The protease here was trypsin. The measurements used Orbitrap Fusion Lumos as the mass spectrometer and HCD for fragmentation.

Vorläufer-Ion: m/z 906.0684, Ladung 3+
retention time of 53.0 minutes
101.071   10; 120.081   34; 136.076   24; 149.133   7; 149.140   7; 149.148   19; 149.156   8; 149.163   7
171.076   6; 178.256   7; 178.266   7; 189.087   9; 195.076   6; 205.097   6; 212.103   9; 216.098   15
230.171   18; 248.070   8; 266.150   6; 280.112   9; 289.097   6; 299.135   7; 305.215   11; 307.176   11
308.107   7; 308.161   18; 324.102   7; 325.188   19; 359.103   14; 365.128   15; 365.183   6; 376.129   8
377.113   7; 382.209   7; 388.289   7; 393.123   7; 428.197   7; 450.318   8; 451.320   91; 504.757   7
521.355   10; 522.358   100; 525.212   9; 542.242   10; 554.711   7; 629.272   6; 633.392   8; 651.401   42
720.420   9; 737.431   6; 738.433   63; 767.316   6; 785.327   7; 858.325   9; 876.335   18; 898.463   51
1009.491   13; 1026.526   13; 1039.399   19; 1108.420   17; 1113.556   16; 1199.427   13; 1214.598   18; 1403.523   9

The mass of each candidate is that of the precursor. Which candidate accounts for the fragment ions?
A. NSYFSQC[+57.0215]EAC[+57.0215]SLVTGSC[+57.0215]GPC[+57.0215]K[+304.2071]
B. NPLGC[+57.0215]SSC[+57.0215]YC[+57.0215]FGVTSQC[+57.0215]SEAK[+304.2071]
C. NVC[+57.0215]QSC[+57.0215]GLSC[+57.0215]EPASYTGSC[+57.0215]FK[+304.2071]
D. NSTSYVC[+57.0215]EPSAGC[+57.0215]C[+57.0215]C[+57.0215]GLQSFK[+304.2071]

Answer B: NPLGC[+57.0215]SSC[+57.0215]YC[+57.0215]FGVTSQC[+57.0215]SEAK[+304.2071]. Counting the matched b and y ions gives 1 for A, 17 for B, 1 for C and 1 for D.

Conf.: very high, 99%
What each peak is:
ion	m/z
y1+	451.32
y2+	522.36
y3+	651.40
y4+	738.43
y5+	898.46
y6+	1026.53
y7+	1113.56
y8+	1214.60
b2+	212.10
b3+	325.19
b4+	382.21
b5+	542.24
b6+	629.27
b8+	876.34
b9+	1039.40
b10+	1199.43
b12+	1403.52
y3-H2O+	633.39
y4-H2O+	720.42
y6-NH3+	1009.49
y6-H2O++	504.76
b2-NH3+	195.08
b3-H2O+	307.18
b3-NH3+	308.16
b4-NH3+	365.18
b5-NH3+	525.21
b8-H2O+	858.33
int. TS-H2O	171.08
int. TS	189.09
int. FG	205.10
int. SQ	216.10
int. C[+57.0215]S	248.07
int. C[+57.0215]F-CO	280.11
int. QC[+57.0215]	289.10
int. C[+57.0215]F	308.11
int. C[+57.0215]Y	324.10
int. C[+57.0215]SE-H2O	359.10
int. C[+57.0215]FG	365.13
int. SQC[+57.0215]	376.13
int. C[+57.0215]SE	377.11
int. PLGC[+57.0215]	428.20
immonium Q	101.07
immonium F	120.08
immonium Y	136.08
intact tag	305.22